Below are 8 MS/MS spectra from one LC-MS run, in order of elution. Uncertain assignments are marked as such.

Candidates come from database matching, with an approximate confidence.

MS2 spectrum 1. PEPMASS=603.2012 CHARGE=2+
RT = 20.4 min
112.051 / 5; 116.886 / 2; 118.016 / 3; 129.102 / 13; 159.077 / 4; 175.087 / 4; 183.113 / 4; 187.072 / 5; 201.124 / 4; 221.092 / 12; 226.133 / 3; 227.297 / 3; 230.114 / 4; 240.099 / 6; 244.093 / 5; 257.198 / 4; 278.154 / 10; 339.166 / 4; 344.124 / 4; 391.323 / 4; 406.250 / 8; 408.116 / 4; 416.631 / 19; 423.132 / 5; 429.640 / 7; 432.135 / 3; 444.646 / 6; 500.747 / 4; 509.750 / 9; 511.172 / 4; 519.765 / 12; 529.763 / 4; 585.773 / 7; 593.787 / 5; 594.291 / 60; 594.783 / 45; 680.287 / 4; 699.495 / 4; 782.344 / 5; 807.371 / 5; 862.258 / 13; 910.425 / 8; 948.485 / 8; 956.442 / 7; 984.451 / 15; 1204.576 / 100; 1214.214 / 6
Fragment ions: none
Putative IDs: no reliable match
Measured neutral mass: 1204.388 Da

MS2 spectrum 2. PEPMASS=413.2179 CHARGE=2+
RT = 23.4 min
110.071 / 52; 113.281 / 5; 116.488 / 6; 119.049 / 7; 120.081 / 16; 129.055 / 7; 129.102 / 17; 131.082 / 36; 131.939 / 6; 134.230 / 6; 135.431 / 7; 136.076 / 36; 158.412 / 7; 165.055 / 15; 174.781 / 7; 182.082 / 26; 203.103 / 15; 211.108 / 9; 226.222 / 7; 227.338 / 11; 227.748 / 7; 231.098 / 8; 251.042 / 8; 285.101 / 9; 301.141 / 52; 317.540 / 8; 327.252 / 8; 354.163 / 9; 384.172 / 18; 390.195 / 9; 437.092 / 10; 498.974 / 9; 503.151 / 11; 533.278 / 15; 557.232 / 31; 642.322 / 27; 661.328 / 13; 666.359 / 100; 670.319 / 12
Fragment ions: none
Putative IDs: not identified
Measured neutral mass: 824.421 Da

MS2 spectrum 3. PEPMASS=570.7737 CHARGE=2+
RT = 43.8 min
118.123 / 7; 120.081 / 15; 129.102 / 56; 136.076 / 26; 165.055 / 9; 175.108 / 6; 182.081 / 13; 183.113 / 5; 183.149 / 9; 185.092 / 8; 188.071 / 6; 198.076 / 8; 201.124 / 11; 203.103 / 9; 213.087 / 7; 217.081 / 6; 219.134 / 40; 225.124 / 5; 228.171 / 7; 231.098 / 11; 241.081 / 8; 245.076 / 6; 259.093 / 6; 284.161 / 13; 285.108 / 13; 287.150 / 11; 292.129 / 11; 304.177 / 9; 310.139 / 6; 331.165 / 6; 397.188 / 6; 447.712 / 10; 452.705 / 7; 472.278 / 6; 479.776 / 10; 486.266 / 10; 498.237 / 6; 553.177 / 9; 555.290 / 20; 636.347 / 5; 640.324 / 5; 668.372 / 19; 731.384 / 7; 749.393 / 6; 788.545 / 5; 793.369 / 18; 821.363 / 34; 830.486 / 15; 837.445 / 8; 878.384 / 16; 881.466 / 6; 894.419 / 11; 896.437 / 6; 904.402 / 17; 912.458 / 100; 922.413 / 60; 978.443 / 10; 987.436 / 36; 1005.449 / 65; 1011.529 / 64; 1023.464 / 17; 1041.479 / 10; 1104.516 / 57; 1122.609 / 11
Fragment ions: none
Putative IDs: unassigned
Measured neutral mass: 1139.533 Da

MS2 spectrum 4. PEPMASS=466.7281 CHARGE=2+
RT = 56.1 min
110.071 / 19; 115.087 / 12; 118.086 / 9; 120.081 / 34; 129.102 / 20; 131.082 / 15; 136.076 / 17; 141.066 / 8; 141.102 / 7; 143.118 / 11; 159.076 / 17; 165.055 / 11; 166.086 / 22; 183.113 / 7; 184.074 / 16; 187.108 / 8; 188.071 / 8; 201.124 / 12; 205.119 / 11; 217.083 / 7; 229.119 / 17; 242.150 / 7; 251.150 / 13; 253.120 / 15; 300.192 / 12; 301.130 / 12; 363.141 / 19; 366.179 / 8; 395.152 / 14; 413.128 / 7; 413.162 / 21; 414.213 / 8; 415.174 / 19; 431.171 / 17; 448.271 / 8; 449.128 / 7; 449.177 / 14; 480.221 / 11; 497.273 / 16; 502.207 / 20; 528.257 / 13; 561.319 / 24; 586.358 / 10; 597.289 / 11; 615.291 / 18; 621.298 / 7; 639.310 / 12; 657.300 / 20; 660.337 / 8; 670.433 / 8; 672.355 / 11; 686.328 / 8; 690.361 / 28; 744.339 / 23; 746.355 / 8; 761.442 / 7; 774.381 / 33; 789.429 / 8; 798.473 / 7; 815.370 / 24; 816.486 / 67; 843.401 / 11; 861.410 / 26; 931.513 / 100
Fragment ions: 118.086 -> y(1) +V, 497.273 -> y(4) +HLE, 660.337 -> y(5) +Y, 774.381 -> y(6) +N, 861.410 -> y(7) +S, 159.076 -> b(2) +AS, 686.328 -> b(6), 815.370 -> b(7) +E, 229.119 -> y(2)-H2O, 843.401 -> y(7)-H2O, 141.066 -> b(2)-H2O, 131.082 -> a(2), 414.213 -> internal-YHL, 415.174 -> internal-NYH, 502.207 -> internal-SNYH, 528.257 -> internal-NYHL, 110.071 -> immonium H, 136.076 -> immonium Y
Putative IDs:
#1 ASNYHLEV, 0.98
Molecular formula: C41H61N11O14
Monoisotopic mass: 931.4399 Da
Matched intensity: 28%
Cleavages seen: 6 of 7
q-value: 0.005
Measured neutral mass: 931.442 Da

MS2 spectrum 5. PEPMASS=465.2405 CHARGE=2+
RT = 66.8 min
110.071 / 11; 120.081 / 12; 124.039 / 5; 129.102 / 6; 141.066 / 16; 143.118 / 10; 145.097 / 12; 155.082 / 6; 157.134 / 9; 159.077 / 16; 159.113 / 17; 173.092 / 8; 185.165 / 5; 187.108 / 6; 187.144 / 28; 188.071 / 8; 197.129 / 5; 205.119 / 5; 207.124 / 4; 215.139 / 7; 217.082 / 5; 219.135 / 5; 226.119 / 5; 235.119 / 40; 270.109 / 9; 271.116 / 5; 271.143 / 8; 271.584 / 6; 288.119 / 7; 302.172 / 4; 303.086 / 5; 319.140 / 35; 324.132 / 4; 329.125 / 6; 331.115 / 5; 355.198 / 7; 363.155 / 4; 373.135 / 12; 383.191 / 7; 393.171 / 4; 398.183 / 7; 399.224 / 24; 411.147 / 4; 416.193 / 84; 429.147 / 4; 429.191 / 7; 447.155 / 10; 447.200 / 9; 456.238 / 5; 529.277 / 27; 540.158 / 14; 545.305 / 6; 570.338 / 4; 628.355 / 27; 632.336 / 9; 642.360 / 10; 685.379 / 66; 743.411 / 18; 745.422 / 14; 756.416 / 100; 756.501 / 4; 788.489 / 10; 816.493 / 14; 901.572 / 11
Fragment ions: 319.140 -> y(2) +HY, 416.193 -> y(3) +P, 529.277 -> y(4) +I, 642.360 -> y(5) +L, 743.411 -> y(6) +T, 288.119 -> b(3) +GET, 398.183 -> y(3)-H2O, 270.109 -> b(3)-H2O, 383.191 -> b(4)-H2O, 159.077 -> a(2), 456.238 -> p-H2O^2+, 110.071 -> immonium H
Putative IDs:
#1 GETLIPHY, 0.95
Molecular formula: C43H64N10O13
Monoisotopic mass: 928.4654 Da
Matched intensity: 27%
Cleavages seen: 5 of 7
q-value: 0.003
Measured neutral mass: 928.466 Da

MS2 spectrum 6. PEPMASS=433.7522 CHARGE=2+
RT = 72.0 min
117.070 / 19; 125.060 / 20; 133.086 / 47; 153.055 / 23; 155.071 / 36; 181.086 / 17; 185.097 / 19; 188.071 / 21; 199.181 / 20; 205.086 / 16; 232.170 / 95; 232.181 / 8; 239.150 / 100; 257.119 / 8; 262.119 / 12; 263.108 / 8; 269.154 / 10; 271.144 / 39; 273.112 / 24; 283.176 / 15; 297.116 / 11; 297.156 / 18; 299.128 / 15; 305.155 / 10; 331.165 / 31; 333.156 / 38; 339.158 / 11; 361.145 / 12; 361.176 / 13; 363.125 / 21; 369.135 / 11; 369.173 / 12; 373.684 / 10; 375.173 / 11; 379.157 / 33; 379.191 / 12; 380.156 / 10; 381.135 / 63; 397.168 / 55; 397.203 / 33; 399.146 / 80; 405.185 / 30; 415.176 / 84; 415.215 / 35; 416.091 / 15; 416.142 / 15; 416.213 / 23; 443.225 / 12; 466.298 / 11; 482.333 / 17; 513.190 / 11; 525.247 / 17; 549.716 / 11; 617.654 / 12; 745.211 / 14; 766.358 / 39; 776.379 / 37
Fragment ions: none
Putative IDs: no confident match
Measured neutral mass: 865.490 Da

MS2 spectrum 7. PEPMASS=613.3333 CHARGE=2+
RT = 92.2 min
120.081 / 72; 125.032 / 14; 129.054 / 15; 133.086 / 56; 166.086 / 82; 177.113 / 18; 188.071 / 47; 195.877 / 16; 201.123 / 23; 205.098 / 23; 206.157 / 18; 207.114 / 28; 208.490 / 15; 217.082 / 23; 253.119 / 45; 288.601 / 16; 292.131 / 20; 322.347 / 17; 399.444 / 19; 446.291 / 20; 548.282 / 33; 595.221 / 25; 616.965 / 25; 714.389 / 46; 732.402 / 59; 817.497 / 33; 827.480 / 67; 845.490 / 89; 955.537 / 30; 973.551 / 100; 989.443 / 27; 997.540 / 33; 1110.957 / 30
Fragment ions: 166.086 -> y(1) +F, 253.119 -> y(2) +S, 997.540 -> y(8), 548.282 -> b(4), 732.402 -> b(6) +LA, 845.490 -> b(7) +I, 973.551 -> b(8) +Q, 714.389 -> b(6)-H2O, 827.480 -> b(7)-H2O, 955.537 -> b(8)-H2O, 201.123 -> a(2), 817.497 -> a(7), 120.081 -> immonium F
Putative IDs:
#1 EVYRLAIQSF, 0.98
Molecular formula: C57H88N14O16
Monoisotopic mass: 1224.6503 Da
Matched intensity: 60%
Cleavages seen: 6 of 9
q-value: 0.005
Measured neutral mass: 1224.652 Da

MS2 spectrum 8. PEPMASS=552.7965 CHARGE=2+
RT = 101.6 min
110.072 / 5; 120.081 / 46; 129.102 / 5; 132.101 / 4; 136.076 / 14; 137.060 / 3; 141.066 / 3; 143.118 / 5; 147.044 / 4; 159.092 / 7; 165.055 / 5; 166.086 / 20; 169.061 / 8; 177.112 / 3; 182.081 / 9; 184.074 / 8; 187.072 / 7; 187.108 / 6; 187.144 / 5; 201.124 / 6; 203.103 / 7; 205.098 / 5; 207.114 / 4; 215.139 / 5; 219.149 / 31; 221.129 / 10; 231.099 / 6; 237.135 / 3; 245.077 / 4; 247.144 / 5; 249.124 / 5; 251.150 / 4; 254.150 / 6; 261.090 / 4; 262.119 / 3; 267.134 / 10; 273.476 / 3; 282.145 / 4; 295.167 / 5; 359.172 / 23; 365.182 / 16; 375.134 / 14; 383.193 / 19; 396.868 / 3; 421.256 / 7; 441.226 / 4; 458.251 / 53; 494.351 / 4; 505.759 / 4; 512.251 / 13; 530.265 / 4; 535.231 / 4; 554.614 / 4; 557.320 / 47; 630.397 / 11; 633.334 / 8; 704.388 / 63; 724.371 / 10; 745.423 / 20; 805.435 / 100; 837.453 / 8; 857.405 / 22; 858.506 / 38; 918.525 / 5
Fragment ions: 205.098 -> y(1) +W, 458.251 -> y(3) +PR, 557.320 -> y(4) +V, 704.388 -> y(5) +F, 805.435 -> y(6) +T, 918.525 -> y(7) +I, 187.072 -> b(2) +EG, 441.226 -> y(3)-NH3, 169.061 -> b(2)-H2O, 282.145 -> b(3)-H2O, 383.193 -> b(4)-H2O, 530.265 -> b(5)-H2O, 187.144 -> internal-IT-CO, 215.139 -> internal-IT, 219.149 -> internal-FV-CO, 221.129 -> internal-TF-CO, 247.144 -> internal-FV, 249.124 -> internal-TF, 120.081 -> immonium F, 159.092 -> immonium W
Putative IDs:
#1 EGITFVPRW, 0.99
Molecular formula: C53H77N13O13
Monoisotopic mass: 1103.5764 Da
Matched intensity: 54%
Cleavages seen: 6 of 8
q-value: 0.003
Measured neutral mass: 1103.578 Da

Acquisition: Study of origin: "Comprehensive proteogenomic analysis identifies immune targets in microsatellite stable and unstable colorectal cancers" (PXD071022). The sample was taken from Homo sapiens. The sample: material: primary tumor tissue (large intestine); clinical group: colorectal adenocarcinoma; extract: HLA class I peptides (W6/32 immunoprecipitation). The analysis was done without digesting the sample with a protease. The instrument in this experiment was Orbitrap Ascend.